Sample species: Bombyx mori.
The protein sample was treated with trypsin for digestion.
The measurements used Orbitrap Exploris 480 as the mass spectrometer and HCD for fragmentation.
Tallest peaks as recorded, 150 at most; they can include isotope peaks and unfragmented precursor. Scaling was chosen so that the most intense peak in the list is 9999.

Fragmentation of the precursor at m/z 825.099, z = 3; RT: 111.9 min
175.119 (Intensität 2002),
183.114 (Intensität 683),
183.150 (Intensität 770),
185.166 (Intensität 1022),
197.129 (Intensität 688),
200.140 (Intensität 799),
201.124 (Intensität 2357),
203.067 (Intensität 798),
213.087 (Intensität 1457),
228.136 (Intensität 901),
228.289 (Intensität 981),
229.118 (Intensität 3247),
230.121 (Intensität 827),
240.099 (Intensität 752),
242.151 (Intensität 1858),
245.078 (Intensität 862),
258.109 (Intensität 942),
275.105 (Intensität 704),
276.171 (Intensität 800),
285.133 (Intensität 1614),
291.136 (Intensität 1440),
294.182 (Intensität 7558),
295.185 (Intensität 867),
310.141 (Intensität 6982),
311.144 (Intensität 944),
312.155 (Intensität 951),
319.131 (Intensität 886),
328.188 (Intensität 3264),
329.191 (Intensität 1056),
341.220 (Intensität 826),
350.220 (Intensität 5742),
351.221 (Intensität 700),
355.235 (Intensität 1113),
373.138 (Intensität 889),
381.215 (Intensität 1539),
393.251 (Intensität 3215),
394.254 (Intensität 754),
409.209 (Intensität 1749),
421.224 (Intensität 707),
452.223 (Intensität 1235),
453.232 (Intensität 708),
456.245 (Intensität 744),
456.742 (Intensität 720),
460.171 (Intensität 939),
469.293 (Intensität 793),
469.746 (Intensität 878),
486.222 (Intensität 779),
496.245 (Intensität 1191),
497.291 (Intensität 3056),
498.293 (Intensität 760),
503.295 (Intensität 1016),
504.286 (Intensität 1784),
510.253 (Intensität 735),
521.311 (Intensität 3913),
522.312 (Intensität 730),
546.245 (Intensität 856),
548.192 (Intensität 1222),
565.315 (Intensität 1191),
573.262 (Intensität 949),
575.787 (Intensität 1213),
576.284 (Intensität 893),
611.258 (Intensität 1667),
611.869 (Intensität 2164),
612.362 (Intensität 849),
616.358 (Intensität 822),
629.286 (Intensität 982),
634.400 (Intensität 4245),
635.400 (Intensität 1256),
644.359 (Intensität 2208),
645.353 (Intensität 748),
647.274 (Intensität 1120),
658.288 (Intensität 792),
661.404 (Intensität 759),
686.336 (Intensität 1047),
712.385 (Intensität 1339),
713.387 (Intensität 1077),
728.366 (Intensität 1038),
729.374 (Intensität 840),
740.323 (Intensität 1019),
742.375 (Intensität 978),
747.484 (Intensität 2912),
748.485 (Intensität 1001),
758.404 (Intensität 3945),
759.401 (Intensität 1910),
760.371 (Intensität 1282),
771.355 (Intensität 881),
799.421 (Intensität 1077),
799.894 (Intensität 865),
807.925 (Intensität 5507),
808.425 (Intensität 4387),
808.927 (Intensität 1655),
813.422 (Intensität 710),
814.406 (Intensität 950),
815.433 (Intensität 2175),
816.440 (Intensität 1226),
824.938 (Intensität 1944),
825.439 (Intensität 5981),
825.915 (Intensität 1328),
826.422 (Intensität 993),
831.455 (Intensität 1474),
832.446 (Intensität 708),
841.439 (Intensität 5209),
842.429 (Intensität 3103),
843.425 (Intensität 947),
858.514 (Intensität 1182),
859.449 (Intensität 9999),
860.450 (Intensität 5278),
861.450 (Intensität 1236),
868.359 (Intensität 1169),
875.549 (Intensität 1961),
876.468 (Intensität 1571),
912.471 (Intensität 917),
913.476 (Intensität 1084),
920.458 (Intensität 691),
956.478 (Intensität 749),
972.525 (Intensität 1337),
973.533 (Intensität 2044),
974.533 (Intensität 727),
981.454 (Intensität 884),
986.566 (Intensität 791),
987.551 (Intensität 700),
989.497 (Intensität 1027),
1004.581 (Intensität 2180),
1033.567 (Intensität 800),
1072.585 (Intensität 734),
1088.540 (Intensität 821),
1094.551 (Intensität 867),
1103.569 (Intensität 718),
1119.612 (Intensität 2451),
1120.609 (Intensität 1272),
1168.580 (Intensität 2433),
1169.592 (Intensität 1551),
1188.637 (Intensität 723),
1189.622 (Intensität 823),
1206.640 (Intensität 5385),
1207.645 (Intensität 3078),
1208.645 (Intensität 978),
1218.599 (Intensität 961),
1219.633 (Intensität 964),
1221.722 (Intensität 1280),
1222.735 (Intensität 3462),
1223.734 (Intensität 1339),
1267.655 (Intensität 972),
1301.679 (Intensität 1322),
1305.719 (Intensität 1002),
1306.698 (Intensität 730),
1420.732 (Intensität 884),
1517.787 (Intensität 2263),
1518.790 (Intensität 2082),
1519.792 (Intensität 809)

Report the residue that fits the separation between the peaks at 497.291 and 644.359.
Between the peaks lies a gap of 147.068, matching phenylalanine (F), for which the residue mass is 147.068.

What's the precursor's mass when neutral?
The value is 2472.275 Da, the product of (m/z − 1.00728) and 3.

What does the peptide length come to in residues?
Residues: 21.

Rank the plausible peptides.
VLHFFNTPPDVSDEQLLQVFK
P(correct): 0.99

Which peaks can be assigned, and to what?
[(294.182, "y2"), (393.251, "y3"), (197.129, "y3++"), (521.311, "y4"), (634.400, "y5"), (747.484, "y6"), (875.549, "y7"), (1004.581, "y8"), (1119.612, "y9"), (1206.640, "y10"), (1305.719, "y11"), (1420.732, "y12"), (1517.787, "y13"), (807.925, "y14++"), (350.220, "b3"), (497.291, "b4"), (644.359, "b5"), (758.404, "b6"), (859.449, "b7"), (1168.580, "b10"), (1267.655, "b11"), (920.458, "b16++"), (276.171, "y2-H2O"), (504.286, "y4-NH3"), (858.514, "y7-NH3"), (986.566, "y8-H2O"), (987.551, "y8-NH3"), (1188.637, "y10-H2O"), (1189.622, "y10-NH3"), (799.421, "y14-NH3++"), (841.439, "b7-H2O"), (842.429, "b7-NH3"), (421.224, "b7-H2O++"), (469.746, "b8-H2O++"), (575.787, "b10-H2O++"), (185.166, "a2"), (469.293, "a4"), (831.455, "a7"), (200.140, "internal QV-CO"), (203.067, "internal SD"), (213.087, "internal PD"), (228.136, "internal QV"), (240.099, "internal EQ-H2O"), (242.151, "internal QL"), (245.078, "internal DE"), (258.109, "internal EQ"), (285.133, "internal HF"), (310.141, "internal PPD"), (312.155, "internal PDV"), (341.220, "internal LQV"), (355.235, "internal QLL"), (373.138, "internal DEQ"), (409.209, "internal PPDV"), (460.171, "internal SDEQ"), (486.222, "internal DEQL"), (496.245, "internal PPDVS"), (546.245, "internal HFFN"), (295.185, "y2 13C"), (311.144, "internal PPD 13C"), (351.221, "b3 13C"), (394.254, "y3 13C"), (498.293, "b4 13C"), (522.312, "y4 13C"), (576.284, "b10-H2O++ 13C"), (635.400, "y5 13C"), (748.485, "y6 13C"), (759.401, "b6 13C"), (808.425, "y14++ 13C"), (808.927, "y14++ 13C2"), (843.425, "b7-NH3 13C"), (860.450, "b7 13C"), (861.450, "b7 13C2"), (1120.609, "y9 13C"), (1169.592, "b10 13C"), (1207.645, "y10 13C"), (1208.645, "y10 13C2"), (1518.790, "y13 13C"), (1519.792, "y13 13C2")]

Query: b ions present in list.
b3, b4, b5, b6, b7, b10, b11 and b16.